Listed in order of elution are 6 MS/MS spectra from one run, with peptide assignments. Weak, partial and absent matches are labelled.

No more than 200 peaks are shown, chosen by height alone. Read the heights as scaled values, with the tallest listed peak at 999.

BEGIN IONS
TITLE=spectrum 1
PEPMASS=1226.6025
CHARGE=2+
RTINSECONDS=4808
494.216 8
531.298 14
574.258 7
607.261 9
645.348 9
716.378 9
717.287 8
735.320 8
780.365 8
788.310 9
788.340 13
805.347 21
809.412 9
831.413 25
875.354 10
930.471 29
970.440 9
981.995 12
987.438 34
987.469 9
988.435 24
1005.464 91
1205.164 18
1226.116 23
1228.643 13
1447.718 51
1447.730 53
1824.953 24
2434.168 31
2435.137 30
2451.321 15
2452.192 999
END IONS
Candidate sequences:
  YADAANQASLPGYTVVDANLGWR, about even, 60%
Measured neutral mass: 2451.190 Da
Annotation: y4 = 531.298, y5 = 645.348, y6 = 716.378, b7-NH3 = 717.287, b8-NH3 = 788.310, b8 = 805.347, y7 = 831.413, b9-NH3 = 875.354, y8 = 930.471, b10-H2O = 987.438, b10-H2O 13C = 988.435, b10 = 1005.464, y13 = 1447.730, precursor = 2452.192

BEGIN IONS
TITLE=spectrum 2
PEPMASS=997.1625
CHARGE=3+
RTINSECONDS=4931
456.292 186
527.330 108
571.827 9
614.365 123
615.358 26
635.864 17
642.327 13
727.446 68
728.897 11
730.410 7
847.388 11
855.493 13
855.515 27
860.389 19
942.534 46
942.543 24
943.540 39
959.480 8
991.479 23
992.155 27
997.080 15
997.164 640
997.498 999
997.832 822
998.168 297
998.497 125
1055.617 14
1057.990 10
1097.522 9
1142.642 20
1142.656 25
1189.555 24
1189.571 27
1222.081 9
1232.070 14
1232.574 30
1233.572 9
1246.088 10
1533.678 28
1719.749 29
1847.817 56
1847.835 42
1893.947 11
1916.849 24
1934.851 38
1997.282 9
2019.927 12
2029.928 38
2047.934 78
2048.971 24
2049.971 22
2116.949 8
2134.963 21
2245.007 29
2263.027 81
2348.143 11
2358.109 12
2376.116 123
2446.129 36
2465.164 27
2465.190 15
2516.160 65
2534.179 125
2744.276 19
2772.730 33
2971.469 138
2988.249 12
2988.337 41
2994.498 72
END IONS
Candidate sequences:
  IADERPQTGEFSSDWQSLSQLSAPLAR, highly likely, 90%
Error: +2.7 ppm | Measured neutral mass: 2988.466 Da
Annotation: y4 = 456.292, y5 = 527.330, y11 2+ = 571.827, y6 = 614.365, y12 2+ = 635.864, y7 = 727.446, y13 2+ = 728.897, y8 = 855.515, b15 2+ = 860.389, y9 = 942.534, y9 13C = 943.540, precursor-NH3 3+ = 991.479, precursor 3+ = 997.164, precursor 3+ 13C = 997.498, precursor 3+ 13C2 = 997.832, precursor 3+ 13C3 = 998.168, y10 = 1055.617, b10 = 1097.522, y11 = 1142.656, b22 2+ = 1232.070, b22 2+ 13C = 1232.574, b14 = 1533.678, b15 = 1719.749, b16 = 1847.817, b17-H2O = 1916.849, b17 = 1934.851, a18 = 2019.927, b18-H2O = 2029.928, b18 = 2047.934, b19-H2O = 2116.949, b19 = 2134.963, b20-H2O = 2245.007, b20 = 2263.027, b21-H2O = 2358.109, b21 = 2376.116, b22-NH3 = 2446.129, b23-H2O = 2516.160, b23 = 2534.179, b25 = 2744.276

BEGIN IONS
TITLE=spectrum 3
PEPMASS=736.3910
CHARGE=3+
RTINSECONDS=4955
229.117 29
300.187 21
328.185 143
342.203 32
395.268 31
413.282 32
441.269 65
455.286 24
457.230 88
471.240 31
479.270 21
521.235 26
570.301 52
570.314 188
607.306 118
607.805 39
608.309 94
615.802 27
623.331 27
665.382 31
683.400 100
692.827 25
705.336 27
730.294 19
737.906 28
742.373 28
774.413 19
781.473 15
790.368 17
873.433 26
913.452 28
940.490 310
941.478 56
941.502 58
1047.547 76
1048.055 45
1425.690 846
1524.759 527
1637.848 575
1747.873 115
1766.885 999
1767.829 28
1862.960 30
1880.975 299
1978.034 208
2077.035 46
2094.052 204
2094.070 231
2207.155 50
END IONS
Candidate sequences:
  IDVIEIVPDGEGNWLERPR, highly likely, 90%
Error: +5.9 ppm | Measured neutral mass: 2206.151 Da
Annotation: b2 = 229.117, b3 = 328.185, internal-VIE = 342.203, b4 = 441.269, internal-VIEI = 455.286, internal-DVIE = 457.230, b5 = 570.314, y10 2+ = 607.306, y10 2+ 13C = 607.805, b6-H2O = 665.382, b6 = 683.400, y16 2+ = 940.490, y18 2+ = 1047.547, y18 2+ 13C = 1048.055, y12 = 1425.690, y13 = 1524.759, y14 = 1637.848, y15 = 1766.885, y16-NH3 = 1862.960, y18-NH3 = 2077.035, y18 = 2094.070, precursor = 2207.155

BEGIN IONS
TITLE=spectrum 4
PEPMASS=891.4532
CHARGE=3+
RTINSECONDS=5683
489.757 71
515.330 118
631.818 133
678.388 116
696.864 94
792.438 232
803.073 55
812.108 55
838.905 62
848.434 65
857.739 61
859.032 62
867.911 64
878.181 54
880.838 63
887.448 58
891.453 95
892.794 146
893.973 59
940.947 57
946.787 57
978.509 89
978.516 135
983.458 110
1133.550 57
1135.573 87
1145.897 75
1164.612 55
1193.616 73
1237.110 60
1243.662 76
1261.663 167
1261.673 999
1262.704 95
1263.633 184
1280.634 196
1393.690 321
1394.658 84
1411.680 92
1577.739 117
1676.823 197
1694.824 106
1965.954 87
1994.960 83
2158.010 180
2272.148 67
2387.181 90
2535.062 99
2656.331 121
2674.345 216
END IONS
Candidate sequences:
  SLMANDTHLPLSMPSVWNYVQIR, highly likely, 90%
Error: +4.8 ppm | Measured neutral mass: 2671.338 Da
Annotation: y7 2+ = 489.757, y4 = 515.330, b12-H2O 2+ = 631.818, y5 = 678.388, y11 2+ = 696.864, y6 = 792.438, b16-H2O 2+ = 838.905, precursor 3+ = 891.453, b17 2+ = 940.947, y7 = 978.516, b9 = 983.458, y19 2+ = 1135.573, y9 = 1164.612, b11 = 1193.616, y10-H2O = 1243.662, y10 = 1261.673, b12 = 1280.634, b13-NH3 = 1394.658, b13 = 1411.680, b15-H2O = 1577.739, b16-H2O = 1676.823, b16 = 1694.824, b18 = 1994.960, b19 = 2158.010

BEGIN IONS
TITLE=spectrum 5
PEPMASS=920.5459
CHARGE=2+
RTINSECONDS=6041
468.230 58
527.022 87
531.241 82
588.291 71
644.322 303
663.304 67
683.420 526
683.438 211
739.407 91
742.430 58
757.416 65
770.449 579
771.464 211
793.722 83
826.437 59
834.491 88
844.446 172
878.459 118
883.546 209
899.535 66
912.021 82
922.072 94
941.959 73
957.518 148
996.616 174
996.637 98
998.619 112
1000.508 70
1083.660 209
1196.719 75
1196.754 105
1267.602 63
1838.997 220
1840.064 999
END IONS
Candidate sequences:
  ATVGSDILSLLSPGALLGR, highly likely, 90%
Error: +16.7 ppm | Measured neutral mass: 1839.077 Da
Annotation: b6 = 531.241, b7 = 644.322, y7 = 683.420, b8-H2O = 739.407, b8 = 757.416, y8 = 770.449, b9-H2O = 826.437, y17 2+ = 834.491, b9 = 844.446, y9 = 883.546, precursor-NH3 2+ = 912.021, b10 = 957.518, y10 = 996.616, y11 = 1083.660, y12 = 1196.719, precursor = 1840.064

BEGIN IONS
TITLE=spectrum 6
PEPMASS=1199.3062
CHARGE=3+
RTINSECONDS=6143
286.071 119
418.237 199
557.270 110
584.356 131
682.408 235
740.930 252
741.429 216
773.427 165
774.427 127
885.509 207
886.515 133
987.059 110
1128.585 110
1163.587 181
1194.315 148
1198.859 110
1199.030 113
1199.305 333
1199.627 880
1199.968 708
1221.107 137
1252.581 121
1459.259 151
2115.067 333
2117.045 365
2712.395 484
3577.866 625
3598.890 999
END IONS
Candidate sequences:
  DVVGLVVAMPDGSKITC[+57.0215]TNGTPIDGVLINAVASVGR, about even, 60%
Measured neutral mass: 3594.897 Da
Annotation: y4 = 418.237, b7 = 682.408, y15 2+ = 740.930, y15 2+ 13C = 741.429, y8 = 773.427, y8 13C = 774.427, b23 2+ = 1163.587, b24 2+ = 1221.107, y21 = 2115.067, y27 = 2712.395

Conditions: Enzyme: trypsin. The data come from timsTOF HT.